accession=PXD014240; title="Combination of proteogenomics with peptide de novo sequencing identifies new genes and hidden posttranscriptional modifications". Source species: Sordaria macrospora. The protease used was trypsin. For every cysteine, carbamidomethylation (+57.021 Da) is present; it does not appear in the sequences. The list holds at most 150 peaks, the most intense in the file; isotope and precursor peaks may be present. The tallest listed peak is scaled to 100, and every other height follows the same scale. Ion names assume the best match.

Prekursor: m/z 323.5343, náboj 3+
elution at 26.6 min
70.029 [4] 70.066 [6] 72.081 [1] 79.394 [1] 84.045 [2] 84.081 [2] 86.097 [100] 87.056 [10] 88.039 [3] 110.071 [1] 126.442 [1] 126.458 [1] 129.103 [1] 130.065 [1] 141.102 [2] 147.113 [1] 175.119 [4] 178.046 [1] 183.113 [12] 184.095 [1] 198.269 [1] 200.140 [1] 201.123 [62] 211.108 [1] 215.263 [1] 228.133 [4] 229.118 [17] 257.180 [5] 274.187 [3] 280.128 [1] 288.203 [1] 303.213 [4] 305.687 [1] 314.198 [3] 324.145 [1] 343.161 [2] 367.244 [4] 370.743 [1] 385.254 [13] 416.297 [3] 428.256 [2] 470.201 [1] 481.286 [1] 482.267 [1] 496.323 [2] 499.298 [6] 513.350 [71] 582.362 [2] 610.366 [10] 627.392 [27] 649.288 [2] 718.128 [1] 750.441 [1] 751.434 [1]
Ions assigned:
m/z 147.113: y1 +K
m/z 303.213: y2 +R
m/z 416.297: y3 +I
m/z 513.350: y4 +P
m/z 257.180: y4(2+)
m/z 627.392: y5 +N
m/z 314.198: y5(2+)
m/z 370.743: y6(2+) +L
m/z 428.256: y7(2+) +D
m/z 229.118: b2 +LD
m/z 129.103: y1-H2O
m/z 200.140: y3-NH3(2+)
m/z 496.323: y4-NH3
m/z 610.366: y5-NH3
m/z 305.687: y5-NH3(2+)
m/z 211.108: b2-H2O
m/z 201.123: a2
m/z 228.133: internal-LN
m/z 343.161: internal-DLN
m/z 367.244: internal-PIR
m/z 481.286: internal-NPIR
m/z 70.066: P immonium
m/z 84.081: K-NH3 immonium
m/z 86.097: L/I immonium
m/z 87.056: N immonium
m/z 88.039: D immonium
Candidates:
- LDLNPIRK: 0.99
Mods: none; Molecular formula: C43H77N13O12; Calculated monoisotopic mass: 967.5815 Da; Share of listed intensity explained: 84%; From protein: RNA helicase (SMACR_04353, A0A8S9A488); Protein's organism: Sordaria macrospora; Observed mass: 967.581 Da; Residues the ladder does not order: none